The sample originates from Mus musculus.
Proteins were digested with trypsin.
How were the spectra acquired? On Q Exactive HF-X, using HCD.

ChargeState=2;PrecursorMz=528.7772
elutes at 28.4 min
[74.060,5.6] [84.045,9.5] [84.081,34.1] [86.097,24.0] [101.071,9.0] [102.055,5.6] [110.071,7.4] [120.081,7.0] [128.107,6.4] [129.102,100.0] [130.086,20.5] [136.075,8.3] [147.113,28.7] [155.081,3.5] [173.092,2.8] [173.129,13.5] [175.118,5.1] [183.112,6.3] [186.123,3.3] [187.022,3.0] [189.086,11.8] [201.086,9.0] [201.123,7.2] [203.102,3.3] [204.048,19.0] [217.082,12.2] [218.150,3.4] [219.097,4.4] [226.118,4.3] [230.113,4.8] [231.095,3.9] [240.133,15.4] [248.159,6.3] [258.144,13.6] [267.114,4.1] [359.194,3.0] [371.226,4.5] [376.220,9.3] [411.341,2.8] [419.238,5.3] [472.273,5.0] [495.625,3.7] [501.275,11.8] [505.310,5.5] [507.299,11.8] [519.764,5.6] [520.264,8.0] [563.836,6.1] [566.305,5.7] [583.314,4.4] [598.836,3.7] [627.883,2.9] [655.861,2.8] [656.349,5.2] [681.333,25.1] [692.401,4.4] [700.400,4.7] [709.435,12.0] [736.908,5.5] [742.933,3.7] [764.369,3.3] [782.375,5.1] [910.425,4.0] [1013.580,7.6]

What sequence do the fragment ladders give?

The precursor sits at m/z 528.7772 with charge 2+, so the neutral mass is 1055.540 Da.

b ladder (N-terminus first), start = proton (1.007):
b? 419.238: +418.231 = an unread stretch
b? 566.305: +147.067 = F
b? 681.333: +115.028 = D
b? 782.375: +101.042 = T
b? 910.425: +128.050 = Q
Subtracting water and the last b ion from MH+: 128.11 = K

Partial sequence: (418.231 Da)FDTQK.

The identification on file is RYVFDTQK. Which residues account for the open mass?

418.231: RYV, 418.233 by calculation
Peptide mass: 1055.540 Da (calculated).

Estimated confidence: probable, 95%
Annotation:
| m/z | ion |
|---|---|
| 74.060 | imm. T |
| 84.045 | imm. Q-17 |
| 84.081 | imm. K-17 |
| 101.071 | imm. Q |
| 120.081 | imm. F |
| 129.102 | y1-18 |
| 130.086 | y1-17 |
| 136.075 | imm. Y |
| 147.113 | y1 |
| 258.144 | y2-17 |
| 359.194 | y3-17 |
| 376.220 | y3 |
| 419.238 | b3 |
| 519.764 | precursor-18^2+ |
| 520.264 | precursor-17^2+ |
| 566.305 | b4 |
| 681.333 | b5 |
| 764.369 | b6-18 |
| 782.375 | b6 |
| 910.425 | b7 |